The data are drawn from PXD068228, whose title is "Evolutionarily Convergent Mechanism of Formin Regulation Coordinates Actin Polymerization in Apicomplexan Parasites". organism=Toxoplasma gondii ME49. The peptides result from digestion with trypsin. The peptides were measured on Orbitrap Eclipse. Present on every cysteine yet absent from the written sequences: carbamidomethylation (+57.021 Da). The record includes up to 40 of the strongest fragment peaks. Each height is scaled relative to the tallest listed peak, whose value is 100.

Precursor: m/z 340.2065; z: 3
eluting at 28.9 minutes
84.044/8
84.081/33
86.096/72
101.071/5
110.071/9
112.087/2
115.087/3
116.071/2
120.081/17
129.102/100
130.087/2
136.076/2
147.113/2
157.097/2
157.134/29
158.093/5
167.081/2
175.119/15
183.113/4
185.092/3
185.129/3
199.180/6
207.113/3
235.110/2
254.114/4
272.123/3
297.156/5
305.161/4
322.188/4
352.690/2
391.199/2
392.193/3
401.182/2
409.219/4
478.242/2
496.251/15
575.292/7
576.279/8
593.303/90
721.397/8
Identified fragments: 175.119 = y1; 322.188 = y2; 409.219 = y3; 496.251 = y4; 593.303 = y5; 297.156 = y5++; 721.397 = y6; 185.129 = b2; 158.093 = y1-NH3; 305.161 = y2-NH3; 392.193 = y3-NH3; 478.242 = y4-H2O; 575.292 = y5-H2O; 576.279 = y5-NH3; 352.690 = y6-NH3++; 157.134 = a2; 157.097 = PS-CO internal; 167.081 = PS-H2O internal; 185.092 = PS internal; 207.113 = SF-CO internal; 235.110 = SF internal; 254.114 = PSS-H2O internal; 272.123 = PSS internal; 84.081 = K-NH3 immonium; 86.096 = L/I immonium; 112.087 = R-NH3 immonium; 120.081 = F immonium
Proposed peptides:
1. ALIKPSSFR (0.99)
Chemical formula: C47H79N13O12
Mass error: +0.5 ppm
Backbone bonds with an ion: 7 of 8
Protein match: NADPH--hemoprotein reductase (TGME49_219630, S8G8K4)
Stretches of unproven order: A1-L2